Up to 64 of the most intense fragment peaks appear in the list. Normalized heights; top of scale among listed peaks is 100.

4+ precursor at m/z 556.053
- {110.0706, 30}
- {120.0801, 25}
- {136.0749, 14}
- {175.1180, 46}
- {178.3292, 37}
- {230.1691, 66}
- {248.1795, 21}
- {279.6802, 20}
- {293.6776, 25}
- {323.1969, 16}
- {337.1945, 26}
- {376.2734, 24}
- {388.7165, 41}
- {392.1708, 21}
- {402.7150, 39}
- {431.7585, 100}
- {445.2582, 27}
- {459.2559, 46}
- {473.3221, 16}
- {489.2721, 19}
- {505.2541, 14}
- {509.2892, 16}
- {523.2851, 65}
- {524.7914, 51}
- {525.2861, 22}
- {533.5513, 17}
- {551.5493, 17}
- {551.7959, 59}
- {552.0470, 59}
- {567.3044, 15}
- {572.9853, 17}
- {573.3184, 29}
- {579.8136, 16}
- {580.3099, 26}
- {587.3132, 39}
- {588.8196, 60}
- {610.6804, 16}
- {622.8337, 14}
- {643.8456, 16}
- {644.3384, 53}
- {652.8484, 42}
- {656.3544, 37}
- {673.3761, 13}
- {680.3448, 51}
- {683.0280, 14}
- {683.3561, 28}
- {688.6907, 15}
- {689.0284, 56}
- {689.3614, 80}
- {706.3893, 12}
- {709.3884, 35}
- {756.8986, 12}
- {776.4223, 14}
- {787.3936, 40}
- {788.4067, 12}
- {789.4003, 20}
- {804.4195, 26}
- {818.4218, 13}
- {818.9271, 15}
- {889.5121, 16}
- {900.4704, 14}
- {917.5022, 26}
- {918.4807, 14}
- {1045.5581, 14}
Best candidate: (tmt)-RAESMLQQADK(tmt)LGC(cam)R
Confidence: 0.99
Modifications: a TMT 6/10/11-plex tag on the N-terminus, a TMT 6/10/11-plex tag on K11 and carbamidomethylation on C14 | Elemental formula: C86[13C]8H163N27[15N]2O28S2 | Calculated monoisotopic mass: 2220.1873 Da | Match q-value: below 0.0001 | Precursor neutral mass: 2220.183 Da | Order not shown by the fragments: R1-E3, G13-C14
Ions assigned:
* 175.1180 = y_1
* 230.1691 = intact tag
* 293.6776 = b_3²⁺
* 337.1945 = b_4²⁺
* 392.1708 = y_3
* 402.7150 = b_5²⁺
* 431.7585 = y_5²⁺
* 459.2559 = b_6²⁺
* 489.2721 = y_6²⁺
* 505.2541 = y_4
* 523.2851 = b_7²⁺
* 524.7914 = y_7²⁺
* 551.5493 = p-H2O⁴⁺
* 551.7959 = p-NH3⁴⁺
* 552.0470 = p-NH3⁴⁺+i
* 572.9853 = b_11³⁺
* 573.3184 = b_11³⁺+i
* 579.8136 = y_8-H2O²⁺
* 580.3099 = y_8-NH3²⁺
* 587.3132 = b_8²⁺
* 588.8196 = y_8²⁺
* 610.6804 = b_12³⁺
* 622.8337 = b_9²⁺
* 643.8456 = y_9-H2O²⁺
* 644.3384 = y_9-NH3²⁺
* 652.8484 = y_9²⁺
* 656.3544 = b_4-NH3
* 673.3761 = b_4
* 680.3448 = b_10²⁺
* 683.0280 = b_14³⁺
* 683.3561 = b_14³⁺+i
* 709.3884 = y_10²⁺
* 776.4223 = a_5
* 787.3936 = b_5-NH3
* 804.4195 = b_5
* 818.4218 = y_12²⁺
* 818.9271 = y_12²⁺+i
* 889.5121 = a_6
* 900.4704 = b_6-NH3
* 917.5022 = b_6
* 1045.5581 = b_7

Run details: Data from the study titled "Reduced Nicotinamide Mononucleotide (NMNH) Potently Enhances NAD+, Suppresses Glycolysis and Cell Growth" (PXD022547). The sample analysed here came from Homo sapiens. Experimental condition: material: cultured cells. Proteins were proteolysed with trypsin. Instrument = Orbitrap Fusion Lumos; fragmentation = HCD.